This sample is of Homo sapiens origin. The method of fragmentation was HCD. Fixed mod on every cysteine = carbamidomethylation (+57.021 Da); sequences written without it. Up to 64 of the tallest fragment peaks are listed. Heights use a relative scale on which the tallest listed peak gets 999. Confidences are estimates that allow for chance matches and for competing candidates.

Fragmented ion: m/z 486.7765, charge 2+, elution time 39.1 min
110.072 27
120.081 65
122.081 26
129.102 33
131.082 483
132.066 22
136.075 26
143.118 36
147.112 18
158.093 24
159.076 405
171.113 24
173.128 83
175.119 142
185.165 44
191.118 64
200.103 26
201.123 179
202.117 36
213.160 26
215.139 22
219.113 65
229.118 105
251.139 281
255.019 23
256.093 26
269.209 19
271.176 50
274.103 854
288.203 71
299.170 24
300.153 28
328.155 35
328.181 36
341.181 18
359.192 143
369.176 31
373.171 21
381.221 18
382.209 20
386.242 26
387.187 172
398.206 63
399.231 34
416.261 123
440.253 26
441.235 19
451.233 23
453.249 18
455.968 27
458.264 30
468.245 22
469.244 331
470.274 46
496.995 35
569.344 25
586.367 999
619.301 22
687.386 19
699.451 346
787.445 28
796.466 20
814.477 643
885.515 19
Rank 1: SADLVAQLR [very strong]
Elemental formula: C41H73N13O14 | Error: -1.6 ppm | From protein: T-complex protein 1 subunit beta (CCT2, P78371) | Observed mass: 971.538 Da
Interpreted peaks: a2 at 131.082; VA-CO internal at 143.118; y1-NH3 at 158.093; b2 at 159.076; VA internal at 171.113; y1 at 175.119; LV-CO internal at 185.165; AQ internal at 200.103; DL-CO internal at 201.123; LV internal at 213.160; DL internal at 229.118; b3-H2O at 256.093; y2-NH3 at 271.176; b3 at 274.103; y2 at 288.203; VAQ internal at 299.170; ADL internal at 300.153; a4 at 359.192; b4-H2O at 369.176; b4 at 387.187; y3-NH3 at 399.231; y3 at 416.261; b5-H2O at 468.245; y4-NH3 at 470.274; y5-NH3 at 569.344; y5 at 586.367; y6 at 699.451; y7-H2O at 796.466; y7 at 814.477; y8 at 885.515